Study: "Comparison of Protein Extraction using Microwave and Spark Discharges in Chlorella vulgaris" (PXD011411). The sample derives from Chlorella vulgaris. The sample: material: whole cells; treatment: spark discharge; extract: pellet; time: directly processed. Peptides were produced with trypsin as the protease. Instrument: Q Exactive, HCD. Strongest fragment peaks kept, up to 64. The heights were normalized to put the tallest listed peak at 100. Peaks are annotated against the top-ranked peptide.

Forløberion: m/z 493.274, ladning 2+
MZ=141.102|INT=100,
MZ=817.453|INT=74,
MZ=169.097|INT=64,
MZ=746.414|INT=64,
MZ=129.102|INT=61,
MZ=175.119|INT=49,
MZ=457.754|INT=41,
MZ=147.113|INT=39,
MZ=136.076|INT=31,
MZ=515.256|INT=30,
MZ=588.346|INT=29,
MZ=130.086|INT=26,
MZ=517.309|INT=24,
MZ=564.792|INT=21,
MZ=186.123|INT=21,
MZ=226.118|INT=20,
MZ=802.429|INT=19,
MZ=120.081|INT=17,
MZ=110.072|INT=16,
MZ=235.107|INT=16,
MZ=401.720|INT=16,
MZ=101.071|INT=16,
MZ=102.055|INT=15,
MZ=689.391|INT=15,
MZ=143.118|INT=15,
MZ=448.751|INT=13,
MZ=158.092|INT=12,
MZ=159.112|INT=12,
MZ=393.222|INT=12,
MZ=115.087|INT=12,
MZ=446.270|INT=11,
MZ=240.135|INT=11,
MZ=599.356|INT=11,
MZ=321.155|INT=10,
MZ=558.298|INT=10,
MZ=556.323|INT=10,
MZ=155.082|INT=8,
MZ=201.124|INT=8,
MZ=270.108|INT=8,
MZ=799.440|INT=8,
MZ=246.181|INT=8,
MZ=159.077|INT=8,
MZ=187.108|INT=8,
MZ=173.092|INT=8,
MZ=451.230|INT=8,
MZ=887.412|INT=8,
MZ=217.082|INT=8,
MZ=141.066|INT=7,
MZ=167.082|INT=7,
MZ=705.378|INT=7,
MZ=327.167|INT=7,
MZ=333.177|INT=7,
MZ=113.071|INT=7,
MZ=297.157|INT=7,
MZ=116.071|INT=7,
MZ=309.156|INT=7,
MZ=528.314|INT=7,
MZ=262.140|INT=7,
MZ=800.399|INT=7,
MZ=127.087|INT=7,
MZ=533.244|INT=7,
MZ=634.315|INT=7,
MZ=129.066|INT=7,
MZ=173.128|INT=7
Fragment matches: 175.119: y1 +R | 446.270: y4 +ASL | 517.309: y5 +A | 588.346: y6 +A | 689.391: y7 +T | 746.414: y8 +G | 817.453: y9 +A | 457.754: y10++ +P | 169.097: b2 +AP | 240.135: b3 +A | 297.157: b4 +G | 158.092: y1-NH3 | 799.440: y9-H2O | 448.751: y10-H2O++ | 451.230: b6-H2O | 141.102: a2 | 101.071: int(AG-CO) | 129.066: int(AG) | 141.066: int(GT-H2O) | 155.082: int(TA-H2O) | 159.077: int(GT) | 173.092: int(TA) | 173.128: int(SL-CO) | 201.124: int(SL) | 226.118: int(PAG) | 327.167: int(PAGT)
Peptide candidates:
1. APAGTAAASLR - secure, 99%
Molecular formula: C41H72N14O14 | Theoretical neutral mass: 984.5352 Da | Bond coverage: 8 of 10 | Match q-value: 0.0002 | Measured neutral mass: 984.533 Da